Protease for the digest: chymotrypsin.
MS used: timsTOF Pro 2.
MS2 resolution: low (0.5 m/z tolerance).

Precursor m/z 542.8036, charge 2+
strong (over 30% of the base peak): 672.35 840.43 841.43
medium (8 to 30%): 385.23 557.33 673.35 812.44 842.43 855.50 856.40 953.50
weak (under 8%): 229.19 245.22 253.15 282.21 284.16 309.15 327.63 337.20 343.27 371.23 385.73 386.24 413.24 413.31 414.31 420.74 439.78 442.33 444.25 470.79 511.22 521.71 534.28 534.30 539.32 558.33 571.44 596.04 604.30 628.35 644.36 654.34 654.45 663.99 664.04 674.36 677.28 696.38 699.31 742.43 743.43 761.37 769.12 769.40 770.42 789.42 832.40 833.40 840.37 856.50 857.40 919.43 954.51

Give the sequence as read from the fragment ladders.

The precursor ion (m/z 542.8036, charge 2+) has a neutral mass of 1083.593 Da.

Starting from water plus a proton (19.018), the y series reads from the C-terminus:
y2 245.22: +226.20 = a gap consistent with E + P, or L/I + L/I
y4 413.31: +168.09 = a gap consistent with A + P
y(n) 742.43: +329.12 = unidentified residues
From the last y ion up to MH+: 342.17 = a gap consistent with R + W

b-ion ladder, read starting at the N-terminus, from a single proton (1.007):
b(n) 343.27: +342.26 = a gap consistent with R + W
b(n) 444.25: +100.98 = T
b(n) 557.33: +113.08 = L/I
b(n) 672.35: +115.02 = D
b(n) 769.40: +97.05 = P
b(n) 840.43: +71.03 = A
b(n) 953.50: +113.07 = L/I
Final b -> MH+ less water: 113.09 = L/I

What the steps support is [gap 342.26]TLDPALL; they leave the rest open. Leu and Ile weigh the same, so both are written L.

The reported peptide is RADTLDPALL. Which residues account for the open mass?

- RAD: calculated 342.165, observed 342.26
Whole peptide: calculated 1083.592 Da, measured 1083.593.

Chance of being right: 99%
Peak labels:
840.43	b8
672.35	b6
841.43	b8 13C
673.35	b6 13C
812.44	a8
385.23	b7(2+)
953.50	b9
557.33	b5
954.51	b9 13C
413.31	y4
343.27	b3
742.43	y7
245.22	y2
558.33	b5 13C
644.36	a6
769.40	b7
539.32	b5-H2O
654.34	b6-H2O
743.43	y7 13C
444.25	b4